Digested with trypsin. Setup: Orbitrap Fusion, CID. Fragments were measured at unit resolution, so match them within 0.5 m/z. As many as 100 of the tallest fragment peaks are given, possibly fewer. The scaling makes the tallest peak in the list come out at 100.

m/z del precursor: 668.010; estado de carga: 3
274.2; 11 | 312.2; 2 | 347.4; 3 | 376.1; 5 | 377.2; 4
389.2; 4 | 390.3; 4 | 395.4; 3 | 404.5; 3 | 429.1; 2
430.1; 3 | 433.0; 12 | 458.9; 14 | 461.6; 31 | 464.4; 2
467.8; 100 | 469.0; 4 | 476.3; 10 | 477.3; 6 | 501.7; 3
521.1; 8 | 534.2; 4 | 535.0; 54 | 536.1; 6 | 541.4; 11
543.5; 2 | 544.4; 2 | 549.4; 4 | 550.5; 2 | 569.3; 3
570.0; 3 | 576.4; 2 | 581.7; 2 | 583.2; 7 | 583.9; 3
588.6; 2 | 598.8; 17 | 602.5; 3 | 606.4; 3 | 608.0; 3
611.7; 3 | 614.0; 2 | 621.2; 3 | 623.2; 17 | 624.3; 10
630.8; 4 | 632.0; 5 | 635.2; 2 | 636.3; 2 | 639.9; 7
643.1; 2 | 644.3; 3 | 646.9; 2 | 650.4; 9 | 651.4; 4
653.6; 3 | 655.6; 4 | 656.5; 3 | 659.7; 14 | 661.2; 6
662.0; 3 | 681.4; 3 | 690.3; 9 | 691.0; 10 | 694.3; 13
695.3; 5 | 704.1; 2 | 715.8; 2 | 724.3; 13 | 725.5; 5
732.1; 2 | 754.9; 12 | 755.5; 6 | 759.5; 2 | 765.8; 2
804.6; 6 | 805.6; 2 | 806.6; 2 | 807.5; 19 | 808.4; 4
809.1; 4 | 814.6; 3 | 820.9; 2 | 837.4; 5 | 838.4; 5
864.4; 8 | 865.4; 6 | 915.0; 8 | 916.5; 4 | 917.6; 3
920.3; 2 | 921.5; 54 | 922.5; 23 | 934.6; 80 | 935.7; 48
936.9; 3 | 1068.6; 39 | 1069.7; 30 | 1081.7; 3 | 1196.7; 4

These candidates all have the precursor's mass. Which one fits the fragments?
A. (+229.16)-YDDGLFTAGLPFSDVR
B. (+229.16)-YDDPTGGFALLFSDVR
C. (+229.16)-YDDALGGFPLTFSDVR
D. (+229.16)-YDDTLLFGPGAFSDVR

Answer: C ((+229.16)-YDDALGGFPLTFSDVR). Ion types: b and y; matched: 8 for A, 11 for B, 19 for C and 14 for D.

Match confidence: 99%
Assignments: y(2) (274.2), y(3) (389.2), y(4) (476.3), y(6) (724.3), y(7) (837.4), y(8) (934.6), y(8)++ (467.8), y(9) (1081.7), y(9)++ (541.4), b(4) (694.3), b(6) (864.4), b(6)++ (433.0), b(7) (921.5), b(7)++ (461.6), b(8) (1068.6), b(8)++ (535.0), y(8)-H2O++ (458.9), b(12)-H2O++ (754.9), b(3) or y(5) (623.2), y(13)++ or b(11)++ (690.3), b(5) or b(13)++ (807.5), b(4) iso1 (695.3), y(6) iso1 (725.5), b(7) iso1 (922.5), y(8) iso1 (935.7), b(8) iso1 (1069.7)